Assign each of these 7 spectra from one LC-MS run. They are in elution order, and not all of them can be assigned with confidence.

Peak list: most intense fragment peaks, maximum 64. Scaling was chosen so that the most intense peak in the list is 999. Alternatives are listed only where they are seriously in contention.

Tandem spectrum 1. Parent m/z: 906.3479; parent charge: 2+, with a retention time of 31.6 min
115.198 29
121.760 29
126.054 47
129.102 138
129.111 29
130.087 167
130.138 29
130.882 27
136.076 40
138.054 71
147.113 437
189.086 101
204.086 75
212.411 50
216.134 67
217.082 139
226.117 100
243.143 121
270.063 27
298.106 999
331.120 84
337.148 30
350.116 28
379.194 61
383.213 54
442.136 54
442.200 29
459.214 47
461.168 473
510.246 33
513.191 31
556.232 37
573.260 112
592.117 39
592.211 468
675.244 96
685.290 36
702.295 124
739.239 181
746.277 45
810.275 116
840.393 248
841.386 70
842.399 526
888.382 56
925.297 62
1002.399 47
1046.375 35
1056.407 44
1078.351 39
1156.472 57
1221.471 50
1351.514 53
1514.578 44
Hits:
  SENKNEGQDAM[Oxidation]MYC[Trioxidation]K | 0.80
  SENKNEGQDAMM[Oxidation]YC[Trioxidation]K | 0.10
The fragments leave the site open.
Interpreted peaks (first sequence): y1-H2O at 129.102 | y1-NH3 at 130.087 | Y immonium at 136.076 | y1 at 147.113 | a2 at 189.086 | b2 at 217.082 | internal NK at 243.143 | y2 at 298.106 | b3 at 331.120 | internal AM[Oxidation]M at 350.116 | b4-NH3 at 442.200 | b4 at 459.214 | y3 at 461.168 | b5-NH3 at 556.232 | b5 at 573.260 | y4 at 592.211 | y5-CH4SO at 675.244 | b6-NH3 at 685.290 | b6 at 702.295 | y5 at 739.239 | y6-CH4SO at 746.277 | y6 at 810.275 | y7 at 925.297 | b9 at 1002.399 | b10-NH3 at 1056.407 | b11-CH4SO at 1156.472 | b12 at 1351.514 | b13 at 1514.578

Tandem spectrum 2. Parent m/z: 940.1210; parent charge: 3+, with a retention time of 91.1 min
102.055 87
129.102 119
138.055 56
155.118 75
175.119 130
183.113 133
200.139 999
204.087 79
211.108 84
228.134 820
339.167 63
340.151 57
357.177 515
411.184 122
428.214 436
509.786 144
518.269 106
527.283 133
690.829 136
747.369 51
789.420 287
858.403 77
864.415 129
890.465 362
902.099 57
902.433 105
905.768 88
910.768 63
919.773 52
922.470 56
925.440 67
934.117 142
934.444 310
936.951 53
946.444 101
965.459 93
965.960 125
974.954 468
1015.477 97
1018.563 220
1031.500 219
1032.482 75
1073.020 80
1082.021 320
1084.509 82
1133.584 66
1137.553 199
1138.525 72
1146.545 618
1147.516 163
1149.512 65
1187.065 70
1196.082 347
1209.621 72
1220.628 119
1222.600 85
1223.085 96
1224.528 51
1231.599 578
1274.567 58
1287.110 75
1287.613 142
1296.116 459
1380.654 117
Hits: unassigned

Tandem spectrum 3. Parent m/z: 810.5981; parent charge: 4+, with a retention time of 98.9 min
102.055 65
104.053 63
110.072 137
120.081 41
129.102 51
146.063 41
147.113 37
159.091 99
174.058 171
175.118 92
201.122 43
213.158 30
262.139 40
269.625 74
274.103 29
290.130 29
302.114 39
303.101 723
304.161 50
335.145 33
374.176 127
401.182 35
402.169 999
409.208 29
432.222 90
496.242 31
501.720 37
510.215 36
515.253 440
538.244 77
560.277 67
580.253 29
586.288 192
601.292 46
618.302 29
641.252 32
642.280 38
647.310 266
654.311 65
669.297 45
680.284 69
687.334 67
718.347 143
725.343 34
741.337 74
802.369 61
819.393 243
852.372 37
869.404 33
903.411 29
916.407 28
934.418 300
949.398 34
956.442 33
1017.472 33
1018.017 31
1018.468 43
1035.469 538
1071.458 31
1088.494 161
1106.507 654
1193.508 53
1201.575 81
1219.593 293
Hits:
  M[Oxidation]T[Dehydrated]VAHMWFDNQIHEADTTEDQSGTSFDK | 0.35
Interpreted peaks: E immonium at 102.055 | M immonium at 104.053 | H immonium at 110.072 | F immonium at 120.081 | y1-H2O at 129.102 | y1 at 147.113 | W immonium at 159.091 | y2 at 262.139 | b5++ at 269.625 | b6++ at 335.145 | b4 at 401.182 | y3 at 409.208 | y4 at 496.242 | b8++ at 501.720 | b5 at 538.244 | b14+++ at 580.253 | b16+++ at 642.280 | y6 at 654.311 | b11++ at 680.284 | y7 at 741.337 | y8-NH3 at 852.372 | y8 at 869.404

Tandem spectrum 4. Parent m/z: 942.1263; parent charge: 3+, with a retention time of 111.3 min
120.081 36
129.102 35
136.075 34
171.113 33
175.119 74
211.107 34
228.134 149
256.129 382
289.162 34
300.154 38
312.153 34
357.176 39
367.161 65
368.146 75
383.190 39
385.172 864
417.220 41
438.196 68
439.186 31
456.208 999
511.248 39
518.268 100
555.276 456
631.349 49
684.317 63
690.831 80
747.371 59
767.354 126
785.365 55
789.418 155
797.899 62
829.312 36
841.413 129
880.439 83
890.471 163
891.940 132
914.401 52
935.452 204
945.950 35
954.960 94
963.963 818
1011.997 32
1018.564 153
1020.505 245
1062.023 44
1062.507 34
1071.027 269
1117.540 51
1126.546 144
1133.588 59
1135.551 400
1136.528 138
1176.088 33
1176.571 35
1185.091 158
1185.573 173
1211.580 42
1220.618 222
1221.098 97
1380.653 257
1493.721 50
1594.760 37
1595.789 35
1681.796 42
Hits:
  [Formyl]-NLEAVETLGSTSTIC[Carbamidomethyl]SDKTGTLTQNR | 0.90
Mods: formylation on the N-terminus and carbamidomethylation on C15 | Calculated monoisotopic mass: 2823.3556 Da | Backbone bonds with an ion: 23 of 25 | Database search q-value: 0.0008
Interpreted peaks: internal AV at 171.113 | y1 at 175.119 | a2 at 228.134 | b2 at 256.129 | y2 at 289.162 | internal EAV at 300.154 | a3 at 357.176 | b3-H2O at 367.161 | b3-NH3 at 368.146 | b3 at 385.172 | y3 at 417.220 | b4-H2O at 438.196 | b4-NH3 at 439.186 | b4 at 456.208 | y4 at 518.268 | b5 at 555.276 | y5 at 631.349 | b6 at 684.317 | y12++ at 690.831 | y13++ at 747.371 | b7-H2O at 767.354 | b7 at 785.365 | y7 at 789.418 | y14++ at 797.899 | y15++ at 841.413 | b8-H2O at 880.439 | y8 at 890.471 | y16++ at 891.940 | y17++ at 935.452 | y18-H2O++ at 954.960 | y18++ at 963.963 | y19-NH3++ at 1011.997 | y9 at 1018.564 | y19++ at 1020.505 | y20-H2O++ at 1062.023 | y20-NH3++ at 1062.507 | y20++ at 1071.027 | y10 at 1133.588 | y21++ at 1135.551 | y22-H2O++ at 1176.088 | y22-NH3++ at 1176.571 | y22++ at 1185.091 | y11 at 1220.618 | y12 at 1380.653 | y13 at 1493.721

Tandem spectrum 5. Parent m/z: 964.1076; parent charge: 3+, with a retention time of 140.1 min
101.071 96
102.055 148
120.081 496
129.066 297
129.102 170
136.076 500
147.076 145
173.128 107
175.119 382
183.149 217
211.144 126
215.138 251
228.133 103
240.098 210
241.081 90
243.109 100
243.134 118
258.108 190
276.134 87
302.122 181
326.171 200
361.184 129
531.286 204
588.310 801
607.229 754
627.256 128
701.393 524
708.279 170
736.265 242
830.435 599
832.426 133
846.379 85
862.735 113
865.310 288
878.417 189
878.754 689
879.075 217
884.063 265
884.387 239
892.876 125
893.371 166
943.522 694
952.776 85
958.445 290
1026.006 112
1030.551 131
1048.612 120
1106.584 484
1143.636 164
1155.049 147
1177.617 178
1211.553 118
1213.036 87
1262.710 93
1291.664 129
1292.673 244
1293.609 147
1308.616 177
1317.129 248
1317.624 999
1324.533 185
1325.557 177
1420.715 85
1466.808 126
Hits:
  EQPLDEEMKEAFQNAYLELGGLGER plus an aluminium ion in place of three protons (+23.958 Da), site not determined | 0.90
Interpreted peaks: Q immonium at 101.071 | a1 at 102.055 | F immonium at 120.081 | Y immonium at 136.076 | y1 at 175.119 | internal PL-CO at 183.149 | internal PL at 211.144 | internal LE-CO at 215.138 | internal LGG at 228.133 | b2-H2O at 240.098 | b2-NH3 at 241.081 | internal QN at 243.109 | internal LE at 243.134 | b2 at 258.108 | internal FQ at 276.134 | y3 at 361.184 | y5 at 531.286 | y6 at 588.310 | b5 at 607.229 | b10++ at 627.256 | y7 at 701.393 | a6 at 708.279 | b6 at 736.265 | y8 at 830.435 | b7 at 865.310 | b15++ at 892.876 | b15++ isotope at 893.371 | y9 at 943.522 | p-NH3+++ at 958.445 | y10 at 1106.584 | y11 at 1177.617 | y12 at 1291.664 | y23-NH3++ at 1308.616 | y23++ at 1317.129 | b11 at 1324.533

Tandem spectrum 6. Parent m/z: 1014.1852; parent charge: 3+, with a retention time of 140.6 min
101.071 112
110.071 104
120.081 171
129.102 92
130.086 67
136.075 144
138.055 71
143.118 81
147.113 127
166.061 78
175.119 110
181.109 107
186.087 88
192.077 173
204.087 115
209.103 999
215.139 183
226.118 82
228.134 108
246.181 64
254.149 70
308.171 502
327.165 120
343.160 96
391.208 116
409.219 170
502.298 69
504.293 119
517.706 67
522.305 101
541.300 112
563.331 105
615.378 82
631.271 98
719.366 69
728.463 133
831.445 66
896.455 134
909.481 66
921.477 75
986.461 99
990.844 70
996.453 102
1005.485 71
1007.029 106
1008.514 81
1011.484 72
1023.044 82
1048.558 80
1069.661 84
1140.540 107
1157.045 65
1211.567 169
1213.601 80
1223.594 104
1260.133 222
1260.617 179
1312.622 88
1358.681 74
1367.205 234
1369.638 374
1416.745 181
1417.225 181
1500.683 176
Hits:
  AHVTLGC[Carbamidomethyl]AADVQPVQTGLDLLDILQQVK and a calcium ion in place of two protons (+37.947 Da), position not fixed by the fragments | 0.40
Interpreted peaks: Q immonium at 101.071 | H immonium at 110.071 | y1-H2O at 129.102 | y1-NH3 at 130.086 | y1 at 147.113 | a2 at 181.109 | b2 at 209.103 | internal TL at 215.139 | internal QP at 226.118 | internal VQ at 228.134 | y2 at 246.181 | b3 at 308.171 | internal DVQ at 343.160 | b4-H2O at 391.208 | b4 at 409.219 | y4 at 502.298 | b5-H2O at 504.293 | b5 at 522.305 | y5 at 615.378 | y6 at 728.463 | y16++ at 909.481 | b19++ at 986.461 | b10 at 996.453 | p-NH3+++ at 1008.514 | y18++ at 1023.044 | y9 at 1069.661 | b22++ at 1157.045 | b23++ at 1213.601 | b12 at 1223.594 | y23++ at 1260.133 | y25-NH3++ at 1358.681 | y25++ at 1367.205 | y26++ at 1416.745

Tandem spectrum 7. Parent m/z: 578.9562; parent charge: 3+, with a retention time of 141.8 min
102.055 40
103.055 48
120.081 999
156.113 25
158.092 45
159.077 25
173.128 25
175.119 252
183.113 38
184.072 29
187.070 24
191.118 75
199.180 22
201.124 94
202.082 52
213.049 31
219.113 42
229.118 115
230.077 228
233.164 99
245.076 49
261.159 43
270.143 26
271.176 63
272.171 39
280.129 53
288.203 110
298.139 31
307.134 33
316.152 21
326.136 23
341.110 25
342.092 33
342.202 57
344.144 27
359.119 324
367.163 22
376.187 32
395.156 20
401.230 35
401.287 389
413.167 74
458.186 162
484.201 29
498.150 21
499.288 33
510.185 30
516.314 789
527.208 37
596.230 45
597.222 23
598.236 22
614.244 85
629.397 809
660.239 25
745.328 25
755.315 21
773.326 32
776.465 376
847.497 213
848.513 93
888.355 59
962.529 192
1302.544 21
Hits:
  NDEVSS[Formyl]LDAFLDLIR | 0.80
  NDEVS[Formyl]SLDAFLDLIR | 0.05
The fragments leave the site open.
Interpreted peaks (first sequence): E immonium at 102.055 | F immonium at 120.081 | y1-NH3 at 158.092 | internal DA-CO at 159.077 | y1 at 175.119 | internal DA at 187.070 | internal AF-CO at 191.118 | internal EV-CO at 201.124 | a2 at 202.082 | b2-NH3 at 213.049 | internal AF at 219.113 | internal EV at 229.118 | b2 at 230.077 | internal FL-CO at 233.164 | internal DE at 245.076 | internal FL at 261.159 | y2-NH3 at 271.176 | y2 at 288.203 | internal EVS-H2O at 298.139 | internal EVS at 316.152 | internal DEV-H2O at 326.136 | b3-H2O at 341.110 | b3-NH3 at 342.092 | internal LDL at 342.202 | internal DEV at 344.144 | b3 at 359.119 | internal FLD at 376.187 | y3 at 401.287 | b4 at 458.186 | y4-NH3 at 499.288 | y4 at 516.314 | b5-H2O at 527.208 | y5 at 629.397 | b6 at 660.239 | b7-H2O at 755.315 | b7 at 773.326 | y6 at 776.465 | y7 at 847.497 | b8 at 888.355 | y8 at 962.529

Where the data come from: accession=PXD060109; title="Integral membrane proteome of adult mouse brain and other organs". The origin of the sample is Mus musculus. Experimental condition: genotype: wild type; material: forebrain; extract: integral membrane fraction (carbonate-extracted); time: adult. Enzymatic digestion was performed using trypsin.